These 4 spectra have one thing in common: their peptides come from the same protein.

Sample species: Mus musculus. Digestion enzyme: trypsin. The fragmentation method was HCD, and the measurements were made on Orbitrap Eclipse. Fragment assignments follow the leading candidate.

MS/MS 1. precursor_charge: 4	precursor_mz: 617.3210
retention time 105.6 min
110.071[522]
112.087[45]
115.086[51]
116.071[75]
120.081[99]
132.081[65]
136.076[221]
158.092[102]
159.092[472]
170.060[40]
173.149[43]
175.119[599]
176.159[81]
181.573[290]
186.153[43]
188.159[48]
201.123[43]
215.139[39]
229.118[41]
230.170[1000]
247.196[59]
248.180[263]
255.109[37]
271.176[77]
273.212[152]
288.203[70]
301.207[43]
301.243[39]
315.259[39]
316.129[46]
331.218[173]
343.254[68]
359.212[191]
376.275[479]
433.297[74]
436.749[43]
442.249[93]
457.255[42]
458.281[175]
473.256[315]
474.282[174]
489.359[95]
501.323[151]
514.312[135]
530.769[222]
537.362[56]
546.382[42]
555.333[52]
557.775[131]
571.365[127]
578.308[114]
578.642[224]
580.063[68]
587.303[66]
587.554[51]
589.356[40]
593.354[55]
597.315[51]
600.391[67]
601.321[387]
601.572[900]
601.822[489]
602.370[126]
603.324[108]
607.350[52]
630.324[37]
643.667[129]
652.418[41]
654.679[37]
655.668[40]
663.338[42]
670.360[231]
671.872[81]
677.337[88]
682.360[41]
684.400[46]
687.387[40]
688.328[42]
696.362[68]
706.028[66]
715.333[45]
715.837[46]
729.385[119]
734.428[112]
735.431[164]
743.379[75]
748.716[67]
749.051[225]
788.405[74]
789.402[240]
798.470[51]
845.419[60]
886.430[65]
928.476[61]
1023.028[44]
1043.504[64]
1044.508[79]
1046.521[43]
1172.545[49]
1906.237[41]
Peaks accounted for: y1 (175.12), y2 (288.20), y3 (474.28), y4 (603.32), y5 (789.40), y6++ (473.26), y7++ (530.77), y9++ (688.33), y10+++ (578.31), b1 (359.21), y1-NH3 (158.09), y2-NH3 (271.18), y3-NH3 (457.26), y6-NH3 (928.48), y7-NH3 (1043.50), y8-NH3 (1172.55), b2-CH4SO (442.25), b3-CH4SO (555.33), b3-H2O (601.32), b4-CH4SO (670.36), a1 (331.22), Imm-R-NH3 (112.09), Imm-W (159.09), cleaved tag (230.17), y10+++ iso1 (578.64), y7-NH3 iso1 (1044.51)
What it could be:
* (tmt)-EM(ox)IDK(tmt)WEDRWEWLR (prob. 0.99)

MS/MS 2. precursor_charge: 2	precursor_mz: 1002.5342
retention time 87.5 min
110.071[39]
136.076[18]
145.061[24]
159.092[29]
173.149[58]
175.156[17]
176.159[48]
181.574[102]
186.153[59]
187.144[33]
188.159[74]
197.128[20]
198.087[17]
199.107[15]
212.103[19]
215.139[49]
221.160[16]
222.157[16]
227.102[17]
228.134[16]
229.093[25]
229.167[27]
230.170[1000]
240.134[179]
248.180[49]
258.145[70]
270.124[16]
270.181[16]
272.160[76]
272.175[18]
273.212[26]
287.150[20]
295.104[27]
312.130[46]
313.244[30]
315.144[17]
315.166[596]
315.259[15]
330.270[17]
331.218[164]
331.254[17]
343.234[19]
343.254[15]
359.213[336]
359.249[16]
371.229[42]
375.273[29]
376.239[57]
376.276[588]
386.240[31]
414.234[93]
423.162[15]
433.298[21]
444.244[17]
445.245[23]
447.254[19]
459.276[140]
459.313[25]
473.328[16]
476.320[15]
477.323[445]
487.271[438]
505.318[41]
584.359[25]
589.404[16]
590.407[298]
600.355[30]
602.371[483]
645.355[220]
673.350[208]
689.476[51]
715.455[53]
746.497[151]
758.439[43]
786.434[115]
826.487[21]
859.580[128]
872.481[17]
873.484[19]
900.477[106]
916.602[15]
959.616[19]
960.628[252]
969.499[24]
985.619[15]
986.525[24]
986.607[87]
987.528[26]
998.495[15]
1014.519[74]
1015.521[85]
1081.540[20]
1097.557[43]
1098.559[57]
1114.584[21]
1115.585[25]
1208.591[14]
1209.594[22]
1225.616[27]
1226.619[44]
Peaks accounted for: y1 (376.28), y2 (505.32), y3 (602.37), y4 (715.46), b1 (359.21), b2 (487.27), b3 (673.35), b4 (786.43), b5 (900.48), b6 (1014.52), y1-NH3 (359.25), y3-H2O (584.36), y5-NH3 (826.49), b7-CH4SO (1097.56), b8-CH4SO (1225.62), a1 (331.22), a2 (459.28), a3 (645.36), a4 (758.44), a5 (872.48), a6 (986.53), Imm-W (159.09), cleaved tag (230.17), a5 iso1 (873.48), a6 iso1 (987.53), b6 iso1 (1015.52), b7-CH4SO iso1 (1098.56)
What it could be:
* (tmt)-EQWLNNM(ox)QIPEK(tmt) (prob. 0.99)

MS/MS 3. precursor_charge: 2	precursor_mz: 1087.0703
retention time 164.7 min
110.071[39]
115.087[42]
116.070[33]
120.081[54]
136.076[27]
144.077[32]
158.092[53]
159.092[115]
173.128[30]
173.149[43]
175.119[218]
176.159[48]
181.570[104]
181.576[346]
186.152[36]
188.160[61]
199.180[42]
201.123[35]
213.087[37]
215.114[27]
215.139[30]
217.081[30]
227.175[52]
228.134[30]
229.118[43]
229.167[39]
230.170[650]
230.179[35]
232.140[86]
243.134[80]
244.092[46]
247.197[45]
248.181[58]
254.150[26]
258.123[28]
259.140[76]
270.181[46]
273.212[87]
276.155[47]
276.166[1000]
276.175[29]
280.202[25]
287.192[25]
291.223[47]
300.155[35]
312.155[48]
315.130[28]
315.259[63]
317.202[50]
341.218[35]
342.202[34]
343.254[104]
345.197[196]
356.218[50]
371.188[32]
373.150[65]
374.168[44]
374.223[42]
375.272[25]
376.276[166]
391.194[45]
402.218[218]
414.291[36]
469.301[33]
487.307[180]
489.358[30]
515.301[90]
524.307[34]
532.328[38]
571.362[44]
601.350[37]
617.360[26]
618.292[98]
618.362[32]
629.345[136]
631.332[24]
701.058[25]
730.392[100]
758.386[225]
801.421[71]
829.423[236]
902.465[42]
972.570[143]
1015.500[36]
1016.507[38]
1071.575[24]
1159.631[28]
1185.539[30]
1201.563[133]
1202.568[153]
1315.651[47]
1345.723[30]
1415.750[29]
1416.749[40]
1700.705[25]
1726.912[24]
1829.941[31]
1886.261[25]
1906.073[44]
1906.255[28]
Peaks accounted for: y1 (175.12), y2 (276.17), y3 (391.19), y5 (617.36), y8 (972.57), y12 (1415.75), b1 (345.20), b2 (402.22), b3 (515.30), b4 (629.35), b5 (758.39), b6 (829.42), b7 (1015.50), b9 (1201.56), y1-NH3 (158.09), y2-NH3 (259.14), y3-NH3 (374.17), a1 (317.20), a2 (374.22), a3 (487.31), a4 (601.35), a5 (730.39), int(LL-CO) (199.18), int(DL-CO) (201.12), int(LE-CO) (215.14), int(DT) (217.08), int(LL) (227.18), int(LN) (228.13), int(DL) (229.12), int(LE) (243.13), int(NE) (244.09), int(AW) (258.12), int(ADL) (300.16), int(NEA) (315.13), int(DLL) (342.20), int(LLE) (356.22), int(WAD) (373.15), int(LLEL) (469.30), Imm-W (159.09), cleaved tag (230.17), b7 iso1 (1016.51), b9 iso1 (1202.57), y12 iso1 (1416.75)
What it could be:
* (tmt)-DGLNEAWADLLELIDTR (prob. 0.99)

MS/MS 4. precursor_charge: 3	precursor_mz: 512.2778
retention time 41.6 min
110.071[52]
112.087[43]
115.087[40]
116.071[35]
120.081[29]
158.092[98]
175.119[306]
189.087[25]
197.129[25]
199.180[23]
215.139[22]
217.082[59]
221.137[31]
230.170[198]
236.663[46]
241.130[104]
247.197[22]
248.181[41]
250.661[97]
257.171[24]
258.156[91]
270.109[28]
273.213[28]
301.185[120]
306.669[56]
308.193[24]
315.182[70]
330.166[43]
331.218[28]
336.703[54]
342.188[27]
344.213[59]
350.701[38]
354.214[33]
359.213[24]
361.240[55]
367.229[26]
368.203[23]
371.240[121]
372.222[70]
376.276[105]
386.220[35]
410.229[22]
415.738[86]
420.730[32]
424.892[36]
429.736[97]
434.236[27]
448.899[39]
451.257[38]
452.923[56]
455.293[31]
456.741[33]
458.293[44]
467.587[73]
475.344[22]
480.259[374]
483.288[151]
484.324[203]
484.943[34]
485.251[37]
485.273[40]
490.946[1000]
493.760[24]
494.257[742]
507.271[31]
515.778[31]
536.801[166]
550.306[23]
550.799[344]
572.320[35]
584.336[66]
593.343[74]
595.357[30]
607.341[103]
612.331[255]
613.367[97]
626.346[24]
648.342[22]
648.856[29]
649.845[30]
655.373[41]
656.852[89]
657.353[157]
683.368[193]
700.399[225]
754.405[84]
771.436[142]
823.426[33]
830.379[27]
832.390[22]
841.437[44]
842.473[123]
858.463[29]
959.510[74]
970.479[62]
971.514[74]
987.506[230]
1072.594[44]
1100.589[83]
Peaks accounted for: y1 (175.12), b1 (344.21), b2++ (250.66), b3++ (315.18), b4 (700.40), b4++ (350.70), b5 (771.44), b5++ (386.22), b6 (858.46), b6++ (429.74), b7 (987.51), b7++ (494.26), b8 (1100.59), b8++ (550.80), b9++ (607.34), y1-NH3 (158.09), y2-CH4SO (258.16), y3-CH4SO (371.24), y4-CH4SO (484.32), y5-CH4SO (613.37), y8-CH4SO (842.47), y9-CH4SO (971.51), b2-NH3 (483.29), b3-NH3 (612.33), b3-NH3++ (306.67), b4-NH3 (683.37), b4-NH3++ (342.19), b5-NH3 (754.41), b6-NH3 (841.44), b6-H2O++ (420.73), b7-NH3 (970.48), b7-H2O++ (485.25), a7 (959.51), a8 (1072.59), precursor-CH4SO+++ (490.95), int(SE-CO) (189.09), int(SE) (217.08), int(SEL) (330.17), Imm-R-NH3 (112.09), cleaved tag (230.17)
What it could be:
* (tmt)-NREAASELLM(ox)R (prob. 0.99)

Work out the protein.
Spectrin beta chain, non-erythrocytic 1 (Sptbn1, Q62261).